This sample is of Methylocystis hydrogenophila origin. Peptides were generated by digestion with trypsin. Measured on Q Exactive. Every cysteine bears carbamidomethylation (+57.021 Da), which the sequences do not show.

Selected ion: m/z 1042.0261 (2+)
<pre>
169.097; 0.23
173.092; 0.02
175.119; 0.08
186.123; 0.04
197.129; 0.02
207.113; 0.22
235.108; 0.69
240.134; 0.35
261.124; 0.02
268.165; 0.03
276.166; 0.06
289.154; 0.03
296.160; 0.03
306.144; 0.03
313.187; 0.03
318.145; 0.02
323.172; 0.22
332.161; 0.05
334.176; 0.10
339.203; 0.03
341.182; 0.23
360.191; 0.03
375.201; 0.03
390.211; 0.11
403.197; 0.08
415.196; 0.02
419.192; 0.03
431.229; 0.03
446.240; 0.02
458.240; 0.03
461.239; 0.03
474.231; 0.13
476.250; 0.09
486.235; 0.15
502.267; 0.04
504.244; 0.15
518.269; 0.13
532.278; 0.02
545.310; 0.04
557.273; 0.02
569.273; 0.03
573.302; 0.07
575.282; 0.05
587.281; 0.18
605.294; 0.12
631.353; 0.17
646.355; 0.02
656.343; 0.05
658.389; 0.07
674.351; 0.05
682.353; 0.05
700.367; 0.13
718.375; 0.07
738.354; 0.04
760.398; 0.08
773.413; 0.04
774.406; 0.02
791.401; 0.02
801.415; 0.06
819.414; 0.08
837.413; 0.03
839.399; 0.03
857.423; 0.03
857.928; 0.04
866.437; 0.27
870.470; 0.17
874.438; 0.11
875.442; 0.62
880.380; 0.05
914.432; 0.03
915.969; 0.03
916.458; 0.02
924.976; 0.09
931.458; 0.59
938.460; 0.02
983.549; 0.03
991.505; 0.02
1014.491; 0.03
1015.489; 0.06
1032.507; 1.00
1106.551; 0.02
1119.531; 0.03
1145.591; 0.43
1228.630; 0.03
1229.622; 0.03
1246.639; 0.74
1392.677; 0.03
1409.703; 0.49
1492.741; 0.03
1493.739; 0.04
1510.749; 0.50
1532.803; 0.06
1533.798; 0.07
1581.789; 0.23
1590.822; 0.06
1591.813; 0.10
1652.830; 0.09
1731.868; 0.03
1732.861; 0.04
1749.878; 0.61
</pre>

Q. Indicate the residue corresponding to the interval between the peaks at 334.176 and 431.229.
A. The separation is 97.053, consistent with proline (P) at residue mass 97.053.

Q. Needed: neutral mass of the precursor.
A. 2082.038 Da, from (m/z − 1.00728) × 2.

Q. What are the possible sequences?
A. YAVPAATYTITGNELQNTR 0.99

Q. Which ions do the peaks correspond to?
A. y1+ +R at 175.119, y2+ +T at 276.166, y3+ +N at 390.211, y4+ +Q at 518.269, y5+ +L at 631.353, y6+ +E at 760.398, y7+ +N at 874.438, y8+ +G at 931.458, y9+ +T at 1032.507, y10+ +I at 1145.591, y11+ +T at 1246.639, y12+ +Y at 1409.703, y13+ +T at 1510.749, y14+ +A at 1581.789, y14++ at 791.401, y15+ +A at 1652.830, y16+ +P at 1749.878, y16++ at 875.442, y17++ +V at 924.976, b2+ +YA at 235.108, b3+ +V at 334.176, b4+ +P at 431.229, b5+ +A at 502.267, b6+ +A at 573.302, b7+ +T at 674.351, b8+ +Y at 837.413, b9+ +T at 938.460, y8-NH3+ at 914.432, y9-H2O+ at 1014.491, y9-NH3+ at 1015.489, y11-H2O+ at 1228.630, y11-NH3+ at 1229.622, y12-NH3+ at 1392.677, y13-H2O+ at 1492.741, y16-H2O+ at 1731.868, y16-NH3+ at 1732.861, y16-H2O++ at 866.437, y17-H2O++ at 915.969, y17-NH3++ at 916.458, b7-H2O+ at 656.343, a2+ at 207.113, a6+ at 545.310, a7+ at 646.355, int(PA) at 169.097, int(AT) at 173.092, int(VP) at 197.129, int(PAA) at 240.134, int(AVP) at 268.165, int(AVPA) at 339.203, int(PAAT) at 341.182, int(PAATY) at 504.244, int(PAATYT) at 605.294, y13-H2O+ isotope at 1493.739

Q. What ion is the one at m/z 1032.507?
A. The ion observed at m/z 1032.507 is y9+. It represents the last 9 residues (TGNELQNTR), charge 1+.

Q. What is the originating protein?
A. TonB-dependent receptor (EHO51_09020, A0A3G8M4G4, Methylocystis rosea), residues 77 to 95 (other genes whose proteins hold it: 1).

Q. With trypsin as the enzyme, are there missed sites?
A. It has none.